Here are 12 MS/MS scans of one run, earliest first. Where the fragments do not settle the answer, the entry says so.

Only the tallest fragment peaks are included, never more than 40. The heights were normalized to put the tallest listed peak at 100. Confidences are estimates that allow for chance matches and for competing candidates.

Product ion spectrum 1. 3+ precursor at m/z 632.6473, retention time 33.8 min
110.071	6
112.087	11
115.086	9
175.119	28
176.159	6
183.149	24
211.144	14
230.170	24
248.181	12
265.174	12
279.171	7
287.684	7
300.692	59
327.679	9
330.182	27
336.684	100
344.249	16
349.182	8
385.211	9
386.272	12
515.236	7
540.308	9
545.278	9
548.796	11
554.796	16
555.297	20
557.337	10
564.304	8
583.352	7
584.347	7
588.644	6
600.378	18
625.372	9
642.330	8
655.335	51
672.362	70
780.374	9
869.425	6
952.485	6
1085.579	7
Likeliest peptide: [TMT6plex]-RGNDPLTSS[Phospho]PGRSSR
Confidence: favoured
Lower-ranked matches: [TMT6plex]-RGNDPLTS[Phospho]SPGRSSR, outside chance; [TMT6plex]-RGNDPLT[Phospho]SSPGRSSR, outside chance
Too few site-determining ions to place the modification firmly.
Precursor neutral mass: 1894.920 Da
Fragment matches for the first candidate:
110.071	6	n/a
112.087	11	imm. R-NH3
115.086	9	n/a
175.119	28	y1
176.159	6	n/a
183.149	24	internal PL-CO
211.144	14	internal PL
230.170	24	tag ion
248.181	12	n/a
265.174	12	n/a
279.171	7	b3²⁺
287.684	7	n/a
300.692	59	n/a
327.679	9	b4-H2O²⁺
330.182	27	y6²⁺
336.684	100	b4²⁺
344.249	16	n/a
349.182	8	y3
385.211	9	b5²⁺
386.272	12	b1
515.236	7	n/a
540.308	9	b3-NH3
545.278	9	y5-NH3
548.796	11	n/a
554.796	16	n/a
555.297	20	n/a
557.337	10	b3
564.304	8	n/a
583.352	7	n/a
584.347	7	n/a
588.644	6	n/a
600.378	18	n/a
625.372	9	n/a
642.330	8	y6-NH3
655.335	51	b4-NH3
672.362	70	b4
780.374	9	n/a
869.425	6	n/a
952.485	6	n/a
1085.579	7	n/a

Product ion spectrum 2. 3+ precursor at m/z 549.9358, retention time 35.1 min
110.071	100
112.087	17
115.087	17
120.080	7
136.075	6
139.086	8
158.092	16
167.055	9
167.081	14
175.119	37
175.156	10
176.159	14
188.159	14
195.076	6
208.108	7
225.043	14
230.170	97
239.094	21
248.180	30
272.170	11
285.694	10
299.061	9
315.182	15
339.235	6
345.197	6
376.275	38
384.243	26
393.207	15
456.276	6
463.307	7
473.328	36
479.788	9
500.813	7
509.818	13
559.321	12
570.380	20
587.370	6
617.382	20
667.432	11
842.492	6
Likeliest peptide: [TMT6plex]-SRSS[Phospho]SS[Phospho]PPPK[TMT6plex]
Confidence: uncertain
Lower-ranked matches: [TMT6plex]-SRS[Phospho]SSS[Phospho]PPPK[TMT6plex], outside chance; [TMT6plex]-SRSS[Phospho]S[Phospho]SPPPK[TMT6plex], outside chance; [TMT6plex]-SRS[Phospho]SS[Phospho]SPPPK[TMT6plex], outside chance
Too few site-determining ions to place the modification firmly.
Precursor neutral mass: 1646.786 Da
Fragment matches for the first candidate:
110.071	100	n/a
112.087	17	imm. R-NH3
115.087	17	n/a
120.080	7	n/a
136.075	6	n/a
139.086	8	n/a
158.092	16	n/a
167.055	9	n/a
167.081	14	n/a
175.119	37	n/a
175.156	10	n/a
176.159	14	n/a
188.159	14	n/a
195.076	6	n/a
208.108	7	n/a
225.043	14	n/a
230.170	97	tag ion
239.094	21	n/a
248.180	30	n/a
272.170	11	n/a
285.694	10	y3²⁺
299.061	9	n/a
315.182	15	b4-H3PO4²⁺
339.235	6	n/a
345.197	6	n/a
376.275	38	y1
384.243	26	n/a
393.207	15	n/a
456.276	6	b2-NH3
463.307	7	n/a
473.328	36	y2
479.788	9	n/a
500.813	7	n/a
509.818	13	n/a
559.321	12	n/a
570.380	20	y3
587.370	6	n/a
617.382	20	n/a
667.432	11	y4
842.492	6	n/a

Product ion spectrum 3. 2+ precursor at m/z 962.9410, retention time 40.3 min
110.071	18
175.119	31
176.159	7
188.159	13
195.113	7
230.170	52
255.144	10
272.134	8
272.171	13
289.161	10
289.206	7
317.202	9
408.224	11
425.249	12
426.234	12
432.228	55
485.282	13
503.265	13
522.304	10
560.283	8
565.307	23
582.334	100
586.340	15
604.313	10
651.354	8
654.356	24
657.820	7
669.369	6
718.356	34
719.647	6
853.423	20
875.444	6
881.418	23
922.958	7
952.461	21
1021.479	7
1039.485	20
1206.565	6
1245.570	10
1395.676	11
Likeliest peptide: [TMT6plex]-SDATNYASHS[Phospho]PPVNR
Confidence: probable
Mods: a TMT 6/10/11-plex tag on the N-terminus and phosphorylation on S10
Bonds covered: 12 of 14
Precursor neutral mass: 1923.867 Da
Fragment matches:
110.071	18	imm. H
175.119	31	y1
176.159	7	n/a
188.159	13	n/a
195.113	7	internal PP
230.170	52	tag ion
255.144	10	n/a
272.134	8	y2-NH3
272.171	13	n/a
289.161	10	y2
289.206	7	a1
317.202	9	b1
408.224	11	internal PPVN
425.249	12	n/a
426.234	12	n/a
432.228	55	b2
485.282	13	y4
503.265	13	b3
522.304	10	n/a
560.283	8	n/a
565.307	23	y5-NH3
582.334	100	y5
586.340	15	n/a
604.313	10	b4
651.354	8	y6-H3PO4
654.356	24	n/a
657.820	7	n/a
669.369	6	n/a
718.356	34	b5
719.647	6	n/a
853.423	20	a6
875.444	6	y8-H3PO4
881.418	23	b6
922.958	7	n/a
952.461	21	b7
1021.479	7	b8-H2O
1039.485	20	b8
1206.565	6	n/a
1245.570	10	b10-H3PO4
1395.676	11	y13-H3PO4

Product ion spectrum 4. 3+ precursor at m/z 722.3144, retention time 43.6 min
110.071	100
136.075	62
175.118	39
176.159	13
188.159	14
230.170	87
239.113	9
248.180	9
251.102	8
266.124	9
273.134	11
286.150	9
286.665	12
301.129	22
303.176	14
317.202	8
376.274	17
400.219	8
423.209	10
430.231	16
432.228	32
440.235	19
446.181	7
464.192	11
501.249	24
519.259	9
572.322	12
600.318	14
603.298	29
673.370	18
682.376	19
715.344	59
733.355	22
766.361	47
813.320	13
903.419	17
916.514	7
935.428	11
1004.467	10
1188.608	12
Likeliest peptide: [TMT6plex]-SDS[Phospho]VDYGQTHYYHQR
Confidence: secure
Mods: a TMT 6/10/11-plex tag on the N-terminus and phosphorylation on S3
Bonds covered: 10 of 14
Precursor neutral mass: 2163.921 Da
Fragment matches:
110.071	100	imm. H
136.075	62	imm. Y
175.118	39	y1
176.159	13	n/a
188.159	14	n/a
230.170	87	tag ion
239.113	9	internal TH
248.180	9	n/a
251.102	8	n/a
266.124	9	internal HQ
273.134	11	internal HY-CO
286.150	9	y2-NH3
286.665	12	n/a
301.129	22	internal HY
303.176	14	y2
317.202	8	b1
376.274	17	n/a
400.219	8	n/a
423.209	10	y3-NH3
430.231	16	n/a
432.228	32	b2
440.235	19	y3
446.181	7	n/a
464.192	11	internal HYY
501.249	24	b3-H3PO4
519.259	9	n/a
572.322	12	n/a
600.318	14	b4-H3PO4
603.298	29	y4
673.370	18	n/a
682.376	19	n/a
715.344	59	b5-H3PO4
733.355	22	n/a
766.361	47	y5
813.320	13	b5
903.419	17	y6
916.514	7	n/a
935.428	11	b7-H3PO4
1004.467	10	y7
1188.608	12	n/a

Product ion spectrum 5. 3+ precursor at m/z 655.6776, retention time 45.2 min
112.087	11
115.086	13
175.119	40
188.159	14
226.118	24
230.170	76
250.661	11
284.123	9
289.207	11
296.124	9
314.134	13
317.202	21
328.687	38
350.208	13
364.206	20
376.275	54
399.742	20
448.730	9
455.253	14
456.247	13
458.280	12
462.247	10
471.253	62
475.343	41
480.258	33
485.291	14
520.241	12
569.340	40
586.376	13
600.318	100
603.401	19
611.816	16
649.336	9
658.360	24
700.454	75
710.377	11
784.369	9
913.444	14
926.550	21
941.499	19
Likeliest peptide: [TMT6plex]-NRSS[Phospho]AVDPEPQVK[TMT6plex]
Confidence: uncertain
Lower-ranked matches: [TMT6plex]-NRS[Phospho]SAVDPEPQVK[TMT6plex], outside chance
Too few site-determining ions to place the modification firmly.
Precursor neutral mass: 1964.011 Da
Fragment matches for the first candidate:
112.087	11	imm. R-NH3
115.086	13	n/a
175.119	40	n/a
188.159	14	n/a
226.118	24	internal PQ
230.170	76	tag ion
250.661	11	b2²⁺
284.123	9	n/a
289.207	11	n/a
296.124	9	n/a
314.134	13	n/a
317.202	21	n/a
328.687	38	b4-H3PO4²⁺
350.208	13	n/a
364.206	20	b5-H3PO4²⁺
376.275	54	y1
399.742	20	n/a
448.730	9	n/a
455.253	14	n/a
456.247	13	n/a
458.280	12	n/a
462.247	10	n/a
471.253	62	b7-H3PO4²⁺
475.343	41	y2
480.258	33	n/a
485.291	14	n/a
520.241	12	b7²⁺
569.340	40	b3-H2O
586.376	13	y3-NH3
600.318	100	n/a
603.401	19	y3
611.816	16	n/a
649.336	9	n/a
658.360	24	n/a
700.454	75	y4
710.377	11	n/a
784.369	9	n/a
913.444	14	n/a
926.550	21	y6
941.499	19	b7-H3PO4

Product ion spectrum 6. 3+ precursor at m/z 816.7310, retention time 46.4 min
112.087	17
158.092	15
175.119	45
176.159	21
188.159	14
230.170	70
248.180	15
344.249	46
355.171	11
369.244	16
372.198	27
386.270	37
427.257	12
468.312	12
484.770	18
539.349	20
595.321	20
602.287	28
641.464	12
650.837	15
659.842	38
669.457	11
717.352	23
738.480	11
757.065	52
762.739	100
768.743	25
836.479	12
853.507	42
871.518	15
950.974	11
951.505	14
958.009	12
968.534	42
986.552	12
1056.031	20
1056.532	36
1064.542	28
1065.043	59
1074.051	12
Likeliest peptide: [TMT6plex]-RVALS[Phospho]DDETK[TMT6plex]ETENM[Oxidation]R
Confidence: probable
Mods: a TMT 6/10/11-plex tag on the N-terminus, phosphorylation on S5, a TMT 6/10/11-plex tag on K10 and oxidation on M15
Bonds covered: 3 of 15
Precursor neutral mass: 2447.171 Da
Fragment matches:
112.087	17	imm. R-NH3
158.092	15	y1-NH3
175.119	45	y1
176.159	21	n/a
188.159	14	n/a
230.170	70	tag ion
248.180	15	n/a
344.249	46	n/a
355.171	11	n/a
369.244	16	n/a
372.198	27	y3-CH4SO
386.270	37	b1
427.257	12	b6-H3PO4²⁺
468.312	12	b2-NH3
484.770	18	b7-H3PO4²⁺
539.349	20	b3-NH3
595.321	20	n/a
602.287	28	y5-CH4SO
641.464	12	a4
650.837	15	n/a
659.842	38	n/a
669.457	11	b4
717.352	23	n/a
738.480	11	b5-H3PO4
757.065	52	n/a
762.739	100	n/a
768.743	25	n/a
836.479	12	n/a
853.507	42	b6-H3PO4
871.518	15	n/a
950.974	11	n/a
951.505	14	n/a
958.009	12	b13-H3PO4²⁺
968.534	42	b7-H3PO4
986.552	12	n/a
1056.031	20	n/a
1056.532	36	n/a
1064.542	28	n/a
1065.043	59	n/a
1074.051	12	n/a

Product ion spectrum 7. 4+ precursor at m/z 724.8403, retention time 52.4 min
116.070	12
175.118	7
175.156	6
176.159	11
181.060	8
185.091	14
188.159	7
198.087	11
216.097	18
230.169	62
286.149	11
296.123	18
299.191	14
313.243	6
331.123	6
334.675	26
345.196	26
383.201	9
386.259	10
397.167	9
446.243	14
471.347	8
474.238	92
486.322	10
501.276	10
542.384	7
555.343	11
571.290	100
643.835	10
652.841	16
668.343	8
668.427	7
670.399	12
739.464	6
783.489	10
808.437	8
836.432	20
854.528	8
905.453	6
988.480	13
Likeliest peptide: [TMT6plex]-DEPPPASQSTSQDC[Carbamidomethyl]SQALK[TMT6plex]QS[Phospho]P
Confidence: probable
Mods: a TMT 6/10/11-plex tag on the N-terminus, carbamidomethylation on C14, a TMT 6/10/11-plex tag on K19 and phosphorylation on S21
Bonds covered: 6 of 21
Precursor neutral mass: 2895.332 Da
Fragment matches:
116.070	12	y1
175.118	7	n/a
175.156	6	n/a
176.159	11	n/a
181.060	8	n/a
185.091	14	y2-H3PO4
188.159	7	n/a
198.087	11	internal SQ-H2O
216.097	18	internal SQ
230.169	62	tag ion
286.149	11	n/a
296.123	18	n/a
299.191	14	n/a
313.243	6	n/a
331.123	6	internal SQD
334.675	26	n/a
345.196	26	b1
383.201	9	n/a
386.259	10	n/a
397.167	9	n/a
446.243	14	a2
471.347	8	internal LK[TMT6plex]
474.238	92	b2
486.322	10	internal K[TMT6plex]Q
501.276	10	n/a
542.384	7	internal ALK[TMT6plex]
555.343	11	n/a
571.290	100	b3
643.835	10	n/a
652.841	16	n/a
668.343	8	b4
668.427	7	n/a
670.399	12	n/a
739.464	6	n/a
783.489	10	y5-H3PO4
808.437	8	a6
836.432	20	b6
854.528	8	y6-H3PO4
905.453	6	b7-H2O
988.480	13	n/a

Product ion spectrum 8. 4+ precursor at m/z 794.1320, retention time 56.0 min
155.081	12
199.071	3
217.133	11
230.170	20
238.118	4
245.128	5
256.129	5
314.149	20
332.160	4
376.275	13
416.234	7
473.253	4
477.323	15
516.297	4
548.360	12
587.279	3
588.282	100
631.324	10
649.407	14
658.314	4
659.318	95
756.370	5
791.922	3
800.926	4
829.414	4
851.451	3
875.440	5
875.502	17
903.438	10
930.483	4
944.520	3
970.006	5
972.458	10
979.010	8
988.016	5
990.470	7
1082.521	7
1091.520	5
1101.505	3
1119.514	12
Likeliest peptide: [TMT6plex]-GEGDAPFSEPGTTSTQRPSS[Phospho]PETATK[TMT6plex]
Confidence: favoured
Lower-ranked matches: [TMT6plex]-GEGDAPFSEPGTTSTQRPS[Phospho]SPETATK[TMT6plex], outside chance; [TMT6plex]-GEGDAPFSEPGTTS[Phospho]TQRPSSPETATK[TMT6plex], outside chance; [TMT6plex]-GEGDAPFSEPGTTST[Phospho]QRPSSPETATK[TMT6plex], outside chance
Too few site-determining ions to place the modification firmly.
Precursor neutral mass: 3172.499 Da
Fragment matches for the first candidate:
155.081	12	internal PG
199.071	3	n/a
217.133	11	internal PF-CO
230.170	20	tag ion
238.118	4	internal PGT-H2O
245.128	5	internal PF
256.129	5	internal PGT
314.149	20	internal PFS-H2O
332.160	4	internal PFS
376.275	13	y1
416.234	7	b2
473.253	4	b3
477.323	15	y2
516.297	4	n/a
548.360	12	y3
587.279	3	n/a
588.282	100	b4
631.324	10	a5
649.407	14	y4
658.314	4	n/a
659.318	95	b5
756.370	5	b6
791.922	3	n/a
800.926	4	y13-H3PO4²⁺
829.414	4	n/a
851.451	3	y14-H3PO4²⁺
875.440	5	a7
875.502	17	y6
903.438	10	b7
930.483	4	y16-H3PO4²⁺
944.520	3	y7-H3PO4
970.006	5	n/a
972.458	10	b8-H2O
979.010	8	y17-H3PO4²⁺
988.016	5	n/a
990.470	7	b8
1082.521	7	n/a
1091.520	5	a9
1101.505	3	b9-H2O
1119.514	12	b9

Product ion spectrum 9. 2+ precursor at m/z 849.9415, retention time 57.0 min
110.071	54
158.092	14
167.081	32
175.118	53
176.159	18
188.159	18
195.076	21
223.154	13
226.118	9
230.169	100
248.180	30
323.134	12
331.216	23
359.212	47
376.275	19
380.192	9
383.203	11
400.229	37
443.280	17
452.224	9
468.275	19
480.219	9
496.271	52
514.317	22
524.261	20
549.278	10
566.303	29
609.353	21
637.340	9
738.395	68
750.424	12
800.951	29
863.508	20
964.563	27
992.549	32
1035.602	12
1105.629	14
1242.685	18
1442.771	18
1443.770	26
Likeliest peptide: [TMT6plex]-EHIEIIAPS[Phospho]PQR
Confidence: secure
Mods: a TMT 6/10/11-plex tag on the N-terminus and phosphorylation on S9
Bonds covered: 8 of 11
Precursor neutral mass: 1697.868 Da
Fragment matches:
110.071	54	imm. H
158.092	14	y1-NH3
167.081	32	n/a
175.118	53	y1
176.159	18	n/a
188.159	18	n/a
195.076	21	n/a
223.154	13	n/a
226.118	9	internal PQ
230.169	100	tag ion
248.180	30	n/a
323.134	12	n/a
331.216	23	a1
359.212	47	b1
376.275	19	n/a
380.192	9	internal HIE
383.203	11	y3-NH3
400.229	37	y3
443.280	17	n/a
452.224	9	n/a
468.275	19	a2
480.219	9	n/a
496.271	52	b2
514.317	22	n/a
524.261	20	n/a
549.278	10	n/a
566.303	29	y5-H3PO4
609.353	21	b3
637.340	9	y6-H3PO4
738.395	68	b4
750.424	12	y7-H3PO4
800.951	29	precursor-H3PO4²⁺
863.508	20	y8-H3PO4
964.563	27	b6
992.549	32	y9-H3PO4
1035.602	12	b7
1105.629	14	y10-H3PO4
1242.685	18	y11-H3PO4
1442.771	18	n/a
1443.770	26	n/a

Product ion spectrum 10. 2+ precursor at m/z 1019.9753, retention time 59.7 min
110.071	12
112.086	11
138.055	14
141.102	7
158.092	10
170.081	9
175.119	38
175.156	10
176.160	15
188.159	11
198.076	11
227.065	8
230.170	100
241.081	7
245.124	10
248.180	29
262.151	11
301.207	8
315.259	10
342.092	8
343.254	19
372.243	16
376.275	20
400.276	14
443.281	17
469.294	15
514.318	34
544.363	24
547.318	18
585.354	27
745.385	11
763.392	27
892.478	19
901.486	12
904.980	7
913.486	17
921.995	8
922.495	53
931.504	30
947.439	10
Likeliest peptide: [TMT6plex]-LGS[Phospho]LSARS[Phospho]DSEATISR
Confidence: favoured
Lower-ranked matches: [TMT6plex]-LGS[Phospho]LSARSDS[Phospho]EATISR, outside chance; [TMT6plex]-LGS[Phospho]LS[Phospho]ARSDSEATISR, outside chance; [TMT6plex]-LGSLS[Phospho]ARS[Phospho]DSEATISR, outside chance
Too few site-determining ions to place the modification firmly.
Precursor neutral mass: 2037.936 Da
Fragment matches for the first candidate:
110.071	12	n/a
112.086	11	imm. R-NH3
138.055	14	n/a
141.102	7	n/a
158.092	10	y1-NH3
170.081	9	n/a
175.119	38	y1
175.156	10	n/a
176.160	15	n/a
188.159	11	n/a
198.076	11	n/a
227.065	8	n/a
230.170	100	tag ion
241.081	7	n/a
245.124	10	y2-NH3
248.180	29	n/a
262.151	11	y2
301.207	8	n/a
315.259	10	a1
342.092	8	n/a
343.254	19	b1
372.243	16	n/a
376.275	20	n/a
400.276	14	b2
443.281	17	n/a
469.294	15	b3-H3PO4
514.318	34	n/a
544.363	24	n/a
547.318	18	y5
585.354	27	n/a
745.385	11	y7-H2O
763.392	27	y7
892.478	19	n/a
901.486	12	n/a
904.980	7	n/a
913.486	17	n/a
921.995	8	n/a
922.495	53	n/a
931.504	30	n/a
947.439	10	y9-H3PO4

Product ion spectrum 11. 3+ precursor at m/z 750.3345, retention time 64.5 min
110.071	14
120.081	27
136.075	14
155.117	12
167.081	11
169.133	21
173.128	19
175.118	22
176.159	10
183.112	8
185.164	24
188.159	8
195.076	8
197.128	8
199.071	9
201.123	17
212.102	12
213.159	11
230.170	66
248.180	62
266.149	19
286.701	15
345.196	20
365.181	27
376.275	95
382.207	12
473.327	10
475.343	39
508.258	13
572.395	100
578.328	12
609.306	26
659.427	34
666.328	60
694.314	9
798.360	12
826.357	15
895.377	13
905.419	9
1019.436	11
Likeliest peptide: [TMT6plex]-DYTGC[Carbamidomethyl]S[Phospho]TSES[Phospho]LSPVK[TMT6plex]
Confidence: outside chance
Lower-ranked matches: [TMT6plex]-DYTGC[Carbamidomethyl]S[Phospho]TS[Phospho]ESLSPVK[TMT6plex], outside chance; [TMT6plex]-DYTGC[Carbamidomethyl]STS[Phospho]ES[Phospho]LSPVK[TMT6plex], outside chance; [TMT6plex]-DYTGC[Carbamidomethyl]ST[Phospho]SES[Phospho]LSPVK[TMT6plex], outside chance
Too few site-determining ions to place the modification firmly.
Precursor neutral mass: 2247.982 Da
Fragment matches for the first candidate:
110.071	14	n/a
120.081	27	n/a
136.075	14	imm. Y
155.117	12	n/a
167.081	11	n/a
169.133	21	internal PV-CO
173.128	19	internal LS-CO
175.118	22	n/a
176.159	10	n/a
183.112	8	internal LS-H2O
185.164	24	n/a
188.159	8	n/a
195.076	8	n/a
197.128	8	internal PV
199.071	9	n/a
201.123	17	internal LS
212.102	12	n/a
213.159	11	n/a
230.170	66	tag ion
248.180	62	n/a
266.149	19	n/a
286.701	15	y3²⁺
345.196	20	b1
365.181	27	n/a
376.275	95	y1
382.207	12	n/a
473.327	10	n/a
475.343	39	y2
508.258	13	b2
572.395	100	y3
578.328	12	n/a
609.306	26	b3
659.427	34	y4
666.328	60	b4
694.314	9	n/a
798.360	12	a5
826.357	15	b5
895.377	13	b6-H3PO4
905.419	9	n/a
1019.436	11	n/a

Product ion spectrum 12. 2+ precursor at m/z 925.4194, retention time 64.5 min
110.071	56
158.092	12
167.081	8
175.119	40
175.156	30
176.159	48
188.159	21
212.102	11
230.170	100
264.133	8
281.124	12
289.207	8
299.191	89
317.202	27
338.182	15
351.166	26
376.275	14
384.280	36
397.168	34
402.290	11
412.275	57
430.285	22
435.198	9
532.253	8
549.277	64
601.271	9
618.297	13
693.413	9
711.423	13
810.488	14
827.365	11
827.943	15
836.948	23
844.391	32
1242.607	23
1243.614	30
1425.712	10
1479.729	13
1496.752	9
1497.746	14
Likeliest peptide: [TMT6plex]-S[Phospho]LPTTVPES[Phospho]PNYR
Confidence: probable
Mods: a TMT 6/10/11-plex tag on the N-terminus, phosphorylation on S1 and phosphorylation on S9
Bonds covered: 4 of 12
Precursor neutral mass: 1848.824 Da
Fragment matches:
110.071	56	n/a
158.092	12	y1-NH3
167.081	8	n/a
175.119	40	y1
175.156	30	n/a
176.159	48	n/a
188.159	21	n/a
212.102	11	n/a
230.170	100	tag ion
264.133	8	n/a
281.124	12	n/a
289.207	8	n/a
299.191	89	n/a
317.202	27	n/a
338.182	15	y2
351.166	26	n/a
376.275	14	n/a
384.280	36	n/a
397.168	34	b1
402.290	11	n/a
412.275	57	b2-H3PO4
430.285	22	n/a
435.198	9	y3-NH3
532.253	8	y4-NH3
549.277	64	y4
601.271	9	n/a
618.297	13	y5-H3PO4
693.413	9	n/a
711.423	13	b5-H3PO4
810.488	14	b6-H3PO4
827.365	11	n/a
827.943	15	n/a
836.948	23	n/a
844.391	32	y7-H3PO4
1242.607	23	y11-H3PO4
1243.614	30	y11-H3PO4 iso1
1425.712	10	n/a
1479.729	13	n/a
1496.752	9	n/a
1497.746	14	n/a

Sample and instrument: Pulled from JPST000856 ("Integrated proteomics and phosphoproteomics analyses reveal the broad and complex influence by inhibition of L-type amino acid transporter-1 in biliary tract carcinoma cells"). Sampled organism(s): Homo sapiens. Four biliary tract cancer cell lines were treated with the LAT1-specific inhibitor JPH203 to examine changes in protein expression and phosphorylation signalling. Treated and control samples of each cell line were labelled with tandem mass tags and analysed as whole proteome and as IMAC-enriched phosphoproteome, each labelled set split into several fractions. The sample: strain: KKU-100; material: biliary tract cancer cells; extract: IMAC phosphopeptide enrichment. Peptides were produced with trypsin as the protease. The spectra were recorded on Q Exactive.